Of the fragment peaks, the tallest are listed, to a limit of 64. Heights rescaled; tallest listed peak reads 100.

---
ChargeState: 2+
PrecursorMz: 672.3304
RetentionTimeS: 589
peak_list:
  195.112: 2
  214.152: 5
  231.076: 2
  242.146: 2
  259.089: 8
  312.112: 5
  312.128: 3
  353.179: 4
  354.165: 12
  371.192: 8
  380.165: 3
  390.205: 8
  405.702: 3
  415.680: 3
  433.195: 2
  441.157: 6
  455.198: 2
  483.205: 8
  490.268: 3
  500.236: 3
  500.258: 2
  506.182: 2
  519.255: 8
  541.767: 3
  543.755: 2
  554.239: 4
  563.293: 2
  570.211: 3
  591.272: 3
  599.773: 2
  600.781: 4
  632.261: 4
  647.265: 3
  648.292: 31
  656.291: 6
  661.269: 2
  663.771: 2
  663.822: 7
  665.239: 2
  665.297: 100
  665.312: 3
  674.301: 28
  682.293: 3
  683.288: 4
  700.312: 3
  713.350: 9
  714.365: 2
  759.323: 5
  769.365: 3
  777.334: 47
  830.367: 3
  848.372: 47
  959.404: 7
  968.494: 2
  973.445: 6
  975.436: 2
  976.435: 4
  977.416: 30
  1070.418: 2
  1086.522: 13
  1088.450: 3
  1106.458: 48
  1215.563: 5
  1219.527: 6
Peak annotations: y6 713.350, y8 +EM 973.445, y9 +I 1086.522, y10 +E 1215.563, b8 968.494, b9²⁺ +N 541.767, y10-NH3²⁺ 599.773, p-NH3²⁺ 663.822
Potential peptides:
1) KEIEMHSINDK (fairly high, 90%)
PTMs: none
Error: -6.6 ppm
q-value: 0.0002
From protein: 3-ketodihydrosphingosine reductase (KDSR, Q06136)
Location: 74-84
Measured neutral mass: 1342.646 Da

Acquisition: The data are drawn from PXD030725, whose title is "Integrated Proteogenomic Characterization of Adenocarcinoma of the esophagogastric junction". The sample under study is from Homo sapiens. Proteomic and phosphoproteomic profiling of esophagogastric junction adenocarcinoma tumors and paired normal adjacent tissues from patients. The design supports tumor versus normal adjacent tissue comparisons and comparison of proteomic subtypes among tumors. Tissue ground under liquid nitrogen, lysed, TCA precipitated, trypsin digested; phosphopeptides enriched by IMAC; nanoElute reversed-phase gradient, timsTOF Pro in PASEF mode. The sample: material: esophagogastric junction tissue. Cleaved with trypsin.